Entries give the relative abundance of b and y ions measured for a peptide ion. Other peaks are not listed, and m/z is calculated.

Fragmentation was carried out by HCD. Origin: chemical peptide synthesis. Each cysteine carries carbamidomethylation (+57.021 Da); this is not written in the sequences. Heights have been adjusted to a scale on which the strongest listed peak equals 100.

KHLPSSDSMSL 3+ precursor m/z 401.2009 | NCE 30
BEGIN PEAKS
- 110.071 : 10 = H immonium
- 132.102 : 100 = y_1
- 219.134 : 51 = y_2
- 266.161 : 8 = b_2
- 325.685 : 2 = b_6^2
- 379.245 : 30 = b_3
- 383.198 : 12 = b_7^2
- 426.714 : 37 = b_8^2
- 492.234 : 12 = b_9^2
- 535.750 : 6 = b_10^2
- 563.330 : 2 = b_5
- 650.362 : 4 = b_6
- 765.389 : 7 = b_7
- 852.421 : 35 = b_8
- 983.461 : 9 = b_9
END PEAKS

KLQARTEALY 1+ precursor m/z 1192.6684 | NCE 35
BEGIN PEAKS
- 370.245 : 20 = b_3
- 441.282 : 22 = b_4
- 597.383 : 72 = b_5
- 698.431 : 19 = b_6
- 752.394 : 12 = y_6
- 823.431 : 18 = y_7
- 827.473 : 100 = b_7
- 898.510 : 30 = b_8
- 951.489 : 11 = y_8
- 1011.595 : 72 = b_9
END PEAKS

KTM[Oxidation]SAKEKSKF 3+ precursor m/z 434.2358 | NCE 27
BEGIN PEAKS
- 166.086 : 73 = y_1
- 294.181 : 11 = y_2
- 381.213 : 14 = y_3
- 460.747 : 17 = b_8^2
- 504.263 : 41 = b_9^2
- 509.308 : 17 = y_4
- 536.279 : 33 = y_9^2
- 568.311 : 35 = b_10^2
- 586.803 : 100 = y_10^2
- 638.351 : 23 = y_5
END PEAKS

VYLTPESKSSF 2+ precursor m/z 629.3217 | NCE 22
BEGIN PEAKS
- 166.086 : 7 = y_1
- 253.118 : 4 = y_2
- 263.139 : 53 = b_2
- 340.150 : 1 = y_3
- 376.223 : 27 = b_3
- 391.190 : 14 = y_7^2
- 441.714 : 4 = y_8^2
- 468.245 : 1 = y_4
- 477.271 : 40 = b_4
- 498.256 : 5 = y_9^2
- 503.266 : 1 = b_9^2
- 546.782 : 2 = b_10^2
- 555.277 : 4 = y_5
- 574.324 : 1 = b_5
- 579.787 : 4 = y_10^2
- 684.320 : 2 = y_6
- 703.366 : 1 = b_6
- 781.373 : 100 = y_7
- 790.398 : 1 = b_7
- 882.420 : 39 = y_8
- 918.493 : 1 = b_8
- 995.504 : 31 = y_9
- 1005.525 : 3 = b_9
- 1092.557 : 6 = b_10
- 1158.568 : 3 = y_10
END PEAKS

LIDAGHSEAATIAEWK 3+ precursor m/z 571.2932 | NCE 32
BEGIN PEAKS
- 147.113 : 12 = y_1
- 227.175 : 19 = b_2
- 333.192 : 45 = y_2
- 342.202 : 4 = b_3
- 462.235 : 9 = y_3
- 533.272 : 26 = y_4
- 533.762 : 1 = b_11^2
- 607.320 : 1 = b_6
- 621.809 : 20 = y_11^2
- 646.356 : 9 = y_5
- 650.320 : 11 = y_12^2
- 685.839 : 20 = y_13^2
- 690.344 : 1 = b_14^2
- 694.352 : 1 = b_7
- 743.352 : 100 = y_14^2
- 747.404 : 14 = y_6
- 799.894 : 27 = y_15^2
- 818.441 : 10 = y_7
- 889.478 : 15 = y_8
- 894.432 : 4 = b_9
- 965.469 : 4 = b_10
- 1018.520 : 12 = y_9
- 1066.516 : 3 = b_11
- 1105.552 : 33 = y_10
END PEAKS

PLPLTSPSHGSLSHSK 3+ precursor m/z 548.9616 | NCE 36
BEGIN PEAKS
- 147.113 : 9 = y_1
- 211.144 : 100 = b_2
- 234.145 : 29 = y_2
- 308.197 : 1 = b_3
- 371.204 : 11 = y_3
- 426.720 : 20 = y_8^2
- 458.236 : 11 = y_4
- 470.236 : 7 = y_9^2
- 518.762 : 61 = y_10^2
- 562.278 : 34 = y_11^2
- 571.320 : 6 = y_5
- 612.802 : 53 = y_12^2
- 658.352 : 9 = y_6
- 669.344 : 27 = y_13^2
- 715.373 : 45 = y_7
- 717.870 : 50 = y_14^2
- 852.432 : 16 = y_8
- 939.464 : 16 = y_9
- 1036.517 : 60 = y_10
- 1123.549 : 20 = y_11
- 1224.597 : 24 = y_12
- 1337.681 : 4 = y_13
END PEAKS